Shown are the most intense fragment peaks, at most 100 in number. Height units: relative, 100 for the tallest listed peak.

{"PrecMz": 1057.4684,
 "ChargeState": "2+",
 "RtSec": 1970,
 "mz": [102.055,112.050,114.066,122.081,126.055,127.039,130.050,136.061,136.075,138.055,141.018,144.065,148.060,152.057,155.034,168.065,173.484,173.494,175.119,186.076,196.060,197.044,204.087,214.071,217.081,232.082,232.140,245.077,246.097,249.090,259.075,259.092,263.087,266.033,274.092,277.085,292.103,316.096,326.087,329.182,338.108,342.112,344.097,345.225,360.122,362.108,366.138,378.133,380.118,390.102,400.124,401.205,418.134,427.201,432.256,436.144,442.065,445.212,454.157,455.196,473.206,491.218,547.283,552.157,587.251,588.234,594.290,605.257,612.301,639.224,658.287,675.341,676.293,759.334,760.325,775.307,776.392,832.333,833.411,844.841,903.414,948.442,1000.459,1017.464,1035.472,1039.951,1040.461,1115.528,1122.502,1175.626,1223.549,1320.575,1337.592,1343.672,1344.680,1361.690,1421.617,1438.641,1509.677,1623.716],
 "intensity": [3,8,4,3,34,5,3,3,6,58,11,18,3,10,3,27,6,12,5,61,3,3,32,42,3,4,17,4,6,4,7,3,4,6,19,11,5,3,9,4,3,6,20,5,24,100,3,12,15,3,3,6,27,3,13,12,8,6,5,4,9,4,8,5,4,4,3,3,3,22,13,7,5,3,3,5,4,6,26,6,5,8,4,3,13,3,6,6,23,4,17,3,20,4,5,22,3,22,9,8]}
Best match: EM[+15.9949]TLNATNTSSDGTQDSIGR
Estimated confidence: near certain
Could also be: none close
Modified residues: oxidation on M2; Molecular formula: C81H136N26O38S; Mass error: -0.3 ppm; Bond coverage: 18 of 19; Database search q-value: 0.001; Observed mass: 2112.922 Da; Stretches of unproven order: E1-M2
Fragment annotation:
102.055,a(1)
175.119,y(1)
232.140,y(2)
249.090,a(2)
259.075,b(2)-H2O
277.085,b(2)
329.182,internal TLN
345.225,y(3)
360.122,b(3)-H2O
378.133,b(3)
432.256,y(4)
473.206,b(4)-H2O
491.218,b(4)
547.283,y(5)
587.251,b(5)-H2O
588.234,b(5)-NH3
605.257,b(5)
612.301,b(6)-CH4SO
658.287,b(6)-H2O
675.341,y(6)
676.293,b(6)
759.334,b(7)-H2O
776.392,y(7)
833.411,y(8)
948.442,y(9)
1017.464,y(10)-H2O
1035.472,y(10)
1122.502,y(11)
1223.549,y(12)
1320.575,y(13)-NH3
1337.592,y(13)
1421.617,y(14)-NH3
1438.641,y(14)
1509.677,y(15)
1623.716,y(16)

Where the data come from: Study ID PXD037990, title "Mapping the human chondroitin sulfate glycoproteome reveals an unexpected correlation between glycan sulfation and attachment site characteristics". Digest: trypsin. Setup: Orbitrap Fusion, HCD.